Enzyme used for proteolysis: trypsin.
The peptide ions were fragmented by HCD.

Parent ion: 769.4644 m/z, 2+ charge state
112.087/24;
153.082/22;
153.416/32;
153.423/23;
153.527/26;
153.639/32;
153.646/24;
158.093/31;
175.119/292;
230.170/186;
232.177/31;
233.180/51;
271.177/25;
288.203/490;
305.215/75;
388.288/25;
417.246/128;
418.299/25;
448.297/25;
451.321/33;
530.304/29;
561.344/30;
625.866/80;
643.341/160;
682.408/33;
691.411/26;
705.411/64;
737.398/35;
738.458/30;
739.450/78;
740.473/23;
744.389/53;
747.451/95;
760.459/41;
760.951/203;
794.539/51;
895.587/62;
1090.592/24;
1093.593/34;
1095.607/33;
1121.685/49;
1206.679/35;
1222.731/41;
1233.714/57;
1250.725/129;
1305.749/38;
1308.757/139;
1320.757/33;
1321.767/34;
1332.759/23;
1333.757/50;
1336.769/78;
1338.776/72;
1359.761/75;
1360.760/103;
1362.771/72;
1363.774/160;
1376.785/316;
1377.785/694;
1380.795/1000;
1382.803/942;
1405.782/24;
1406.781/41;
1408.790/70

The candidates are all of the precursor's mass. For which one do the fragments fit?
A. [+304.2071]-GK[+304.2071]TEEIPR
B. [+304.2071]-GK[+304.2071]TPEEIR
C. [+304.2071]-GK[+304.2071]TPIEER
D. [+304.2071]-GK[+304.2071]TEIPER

Selected: B, [+304.2071]-GK[+304.2071]TPEEIR.

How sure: 98%
Explained peaks: imm. R-NH3 = 112.087, y1-NH3+ = 158.093, y1+ = 175.119, y2-NH3+ = 271.177, y2+ = 288.203, intact tag = 305.215, y3+ = 417.246, b5++ = 561.344, b6++ = 625.866, y5+ = 643.341, b7++ = 682.408, y6+ = 744.389, precursor-H2O++ = 760.459, precursor-NH3++ = 760.951, b2+ = 794.539, b3+ = 895.587, b5+ = 1121.685, a6+ = 1222.731, b6+ = 1250.725